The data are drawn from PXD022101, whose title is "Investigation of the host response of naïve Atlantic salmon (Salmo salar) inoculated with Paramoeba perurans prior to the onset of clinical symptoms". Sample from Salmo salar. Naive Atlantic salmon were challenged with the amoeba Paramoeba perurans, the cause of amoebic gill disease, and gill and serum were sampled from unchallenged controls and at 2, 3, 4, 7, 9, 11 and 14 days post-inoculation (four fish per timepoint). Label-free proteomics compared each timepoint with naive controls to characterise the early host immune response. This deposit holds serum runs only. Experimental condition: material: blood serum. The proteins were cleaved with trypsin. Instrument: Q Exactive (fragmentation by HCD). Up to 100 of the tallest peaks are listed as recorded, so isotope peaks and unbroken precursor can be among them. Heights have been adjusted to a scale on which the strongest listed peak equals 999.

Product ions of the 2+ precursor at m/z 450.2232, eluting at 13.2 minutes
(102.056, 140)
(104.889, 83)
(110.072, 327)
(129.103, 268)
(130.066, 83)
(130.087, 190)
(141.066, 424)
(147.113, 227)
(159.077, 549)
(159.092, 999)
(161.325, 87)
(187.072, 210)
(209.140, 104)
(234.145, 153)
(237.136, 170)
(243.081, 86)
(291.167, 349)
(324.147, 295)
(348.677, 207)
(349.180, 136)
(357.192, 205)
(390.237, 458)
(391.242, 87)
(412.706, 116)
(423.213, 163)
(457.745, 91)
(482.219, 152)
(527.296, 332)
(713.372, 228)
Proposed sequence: GEWHVGSK
Probability: 0.99
Modifications: none
Chemical formula: C40H58N12O12
Calculated monoisotopic mass: 898.4297 Da
Error: +2.4 ppm
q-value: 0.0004
Protein's organism: Salmo salar
Order not shown by the fragments: G1-E2
Matched peaks: [(102.06, "imm E"), (110.07, "imm H"), (129.10, "y1-18"), (130.09, "y1-17"), (147.11, "y1"), (159.08, "a2"), (159.09, "imm W"), (187.07, "b2"), (209.14, "int HV-28"), (234.15, "y2"), (237.14, "int HV"), (291.17, "y3"), (324.15, "int WH"), (348.68, "y6-17(2+)"), (349.18, "y6-17(2+) isotope"), (357.19, "y6(2+)"), (390.24, "y4"), (391.24, "y4 isotope"), (412.71, "y7-18(2+)"), (423.21, "int WHV"), (527.30, "y5"), (713.37, "y6")]